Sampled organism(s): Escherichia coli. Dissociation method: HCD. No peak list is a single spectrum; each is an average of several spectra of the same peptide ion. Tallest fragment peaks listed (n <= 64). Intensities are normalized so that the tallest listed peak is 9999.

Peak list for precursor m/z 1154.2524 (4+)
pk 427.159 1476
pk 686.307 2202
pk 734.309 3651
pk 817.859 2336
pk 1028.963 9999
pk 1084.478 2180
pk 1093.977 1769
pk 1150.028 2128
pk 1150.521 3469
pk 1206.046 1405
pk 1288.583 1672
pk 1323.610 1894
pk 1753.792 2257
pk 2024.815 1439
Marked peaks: y5 = 734.309, y14^2+ = 817.859, y18^2+ = 1028.963, y18^3+ = 686.307, y20^2+ = 1150.028, y19-H2O^2+ = 1084.478, b3-NH3 = 427.159, y20^2+ isotope = 1150.521
Rank 1: QEWQEENTLHEWDEGEFQLEPPLDTEEGRAAADEWDER (uncertain, 60%)